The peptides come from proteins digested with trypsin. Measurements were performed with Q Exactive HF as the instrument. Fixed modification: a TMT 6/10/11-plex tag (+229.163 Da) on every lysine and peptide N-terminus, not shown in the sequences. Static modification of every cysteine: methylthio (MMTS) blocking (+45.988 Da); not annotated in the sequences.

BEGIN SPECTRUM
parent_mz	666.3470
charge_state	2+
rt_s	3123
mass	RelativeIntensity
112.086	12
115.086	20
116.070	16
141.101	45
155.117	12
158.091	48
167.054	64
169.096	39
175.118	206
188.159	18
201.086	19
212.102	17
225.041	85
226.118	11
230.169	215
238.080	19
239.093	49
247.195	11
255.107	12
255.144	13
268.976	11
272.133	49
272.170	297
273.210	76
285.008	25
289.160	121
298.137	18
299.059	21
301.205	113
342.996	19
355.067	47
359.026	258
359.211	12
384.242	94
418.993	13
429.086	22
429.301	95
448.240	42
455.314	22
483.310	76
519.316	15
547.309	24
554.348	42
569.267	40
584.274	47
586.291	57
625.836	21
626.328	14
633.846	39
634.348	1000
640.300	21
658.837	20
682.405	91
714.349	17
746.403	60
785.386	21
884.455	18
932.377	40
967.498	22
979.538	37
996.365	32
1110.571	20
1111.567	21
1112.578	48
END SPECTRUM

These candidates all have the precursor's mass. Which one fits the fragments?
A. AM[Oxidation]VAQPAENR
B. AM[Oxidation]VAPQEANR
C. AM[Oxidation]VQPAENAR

(A)
How many b and y ions does each candidate match? 10 for A, 8 for B and 6 for C.

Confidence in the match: firm
Peak annotations:
* 112.086 = R-NH3 immonium
* 158.091 = y1-NH3
* 175.118 = y1
* 230.169 = tag ion
* 272.133 = y2-NH3
* 273.210 = a1
* 289.160 = y2
* 298.137 = internal PAE
* 301.205 = b1
* 384.242 = b2-CH4SO
* 448.240 = b2
* 483.310 = b3-CH4SO
* 519.316 = a3
* 547.309 = b3
* 554.348 = b4-CH4SO
* 569.267 = y5-NH3
* 586.291 = y5
* 634.348 = precursor-CH4SO^2
* 682.405 = b5-CH4SO
* 714.349 = y6
* 746.403 = b5
* 785.386 = y7
* 884.455 = y8
* 979.538 = b8-CH4SO